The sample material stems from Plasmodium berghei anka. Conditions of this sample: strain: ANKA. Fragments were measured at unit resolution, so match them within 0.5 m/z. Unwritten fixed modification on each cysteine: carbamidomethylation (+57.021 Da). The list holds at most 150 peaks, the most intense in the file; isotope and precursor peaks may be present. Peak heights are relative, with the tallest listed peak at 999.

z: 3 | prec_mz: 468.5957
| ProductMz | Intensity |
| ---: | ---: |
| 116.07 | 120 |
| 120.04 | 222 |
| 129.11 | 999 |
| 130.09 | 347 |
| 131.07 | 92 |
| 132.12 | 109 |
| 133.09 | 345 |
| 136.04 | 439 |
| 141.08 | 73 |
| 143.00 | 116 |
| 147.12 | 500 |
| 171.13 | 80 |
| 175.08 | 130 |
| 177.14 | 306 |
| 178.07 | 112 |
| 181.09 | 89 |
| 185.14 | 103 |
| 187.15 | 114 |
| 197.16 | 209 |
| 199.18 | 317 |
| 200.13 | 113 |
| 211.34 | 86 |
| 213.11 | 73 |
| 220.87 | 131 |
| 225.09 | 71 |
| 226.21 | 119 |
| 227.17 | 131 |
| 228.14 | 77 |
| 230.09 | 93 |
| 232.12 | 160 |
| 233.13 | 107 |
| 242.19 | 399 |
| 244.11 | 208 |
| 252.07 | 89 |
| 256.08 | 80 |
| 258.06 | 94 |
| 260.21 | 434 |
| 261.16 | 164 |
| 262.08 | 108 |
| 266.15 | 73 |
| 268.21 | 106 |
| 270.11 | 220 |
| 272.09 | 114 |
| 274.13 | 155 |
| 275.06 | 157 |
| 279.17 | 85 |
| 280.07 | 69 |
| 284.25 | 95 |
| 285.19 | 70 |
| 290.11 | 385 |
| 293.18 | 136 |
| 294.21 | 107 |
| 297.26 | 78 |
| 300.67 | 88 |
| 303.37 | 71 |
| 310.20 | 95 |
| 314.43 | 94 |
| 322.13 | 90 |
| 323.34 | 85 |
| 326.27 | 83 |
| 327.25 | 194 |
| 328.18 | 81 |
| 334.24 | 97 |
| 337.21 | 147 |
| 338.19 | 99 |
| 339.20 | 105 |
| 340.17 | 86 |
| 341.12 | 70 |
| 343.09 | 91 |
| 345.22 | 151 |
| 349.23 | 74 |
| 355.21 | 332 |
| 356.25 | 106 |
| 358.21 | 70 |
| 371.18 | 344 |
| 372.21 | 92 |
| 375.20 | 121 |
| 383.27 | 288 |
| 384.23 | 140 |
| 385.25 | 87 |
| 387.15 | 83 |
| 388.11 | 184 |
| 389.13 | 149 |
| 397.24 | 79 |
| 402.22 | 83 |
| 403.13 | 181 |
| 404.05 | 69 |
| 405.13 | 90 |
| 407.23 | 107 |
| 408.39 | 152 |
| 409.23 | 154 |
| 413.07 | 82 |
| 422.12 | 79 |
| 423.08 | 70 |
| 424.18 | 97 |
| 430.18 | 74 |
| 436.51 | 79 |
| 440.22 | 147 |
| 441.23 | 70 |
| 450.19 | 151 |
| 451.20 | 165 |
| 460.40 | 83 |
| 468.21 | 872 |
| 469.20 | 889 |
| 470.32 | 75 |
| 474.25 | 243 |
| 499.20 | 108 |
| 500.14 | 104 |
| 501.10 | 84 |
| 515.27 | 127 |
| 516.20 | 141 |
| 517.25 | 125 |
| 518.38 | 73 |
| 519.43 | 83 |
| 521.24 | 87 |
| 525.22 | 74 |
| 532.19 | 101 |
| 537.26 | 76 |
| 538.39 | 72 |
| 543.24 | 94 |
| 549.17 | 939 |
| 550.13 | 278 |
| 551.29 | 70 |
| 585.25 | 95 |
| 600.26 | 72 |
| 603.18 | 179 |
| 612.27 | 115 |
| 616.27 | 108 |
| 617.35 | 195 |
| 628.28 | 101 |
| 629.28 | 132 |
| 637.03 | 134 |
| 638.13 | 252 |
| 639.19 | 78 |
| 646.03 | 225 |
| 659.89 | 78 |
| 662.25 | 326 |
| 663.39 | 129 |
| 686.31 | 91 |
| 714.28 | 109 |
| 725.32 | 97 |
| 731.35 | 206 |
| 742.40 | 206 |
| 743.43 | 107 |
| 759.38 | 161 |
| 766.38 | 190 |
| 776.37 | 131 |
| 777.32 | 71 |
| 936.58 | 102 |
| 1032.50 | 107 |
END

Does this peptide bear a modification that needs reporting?
Nope.

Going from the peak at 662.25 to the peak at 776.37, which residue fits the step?
Spacing 114.12 -> asparagine (N), residue mass 114.04.

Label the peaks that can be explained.
129.11 → y(1)-H2O
147.12 → y(1)
225.09 → b(2)-NH3
242.19 → b(2)
260.21 → y(2)
327.25 → a(3)
355.21 → b(3)
356.25 → b(3) isotope
525.22 → y(8) 2+
549.17 → y(4)
550.13 → y(4) isotope
628.28 → b(5)
629.28 → b(10) 2+
646.03 → y(10) 2+
662.25 → y(5)
663.39 → y(5) isotope
742.40 → b(6)
743.43 → b(6) isotope
776.37 → y(6)
777.32 → y(6) isotope

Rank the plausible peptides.
IKLICNLCEIK
Reliability: near certain, 99%
Other candidates: n/a

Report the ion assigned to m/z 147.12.
m/z 147.12 is labelled y(1), which refers to the last residue (K), charge 1+.

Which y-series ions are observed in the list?
y1, y2, y4, y5, y6, y8 and y10.

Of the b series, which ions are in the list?
b2, b3, b5, b6 and b10.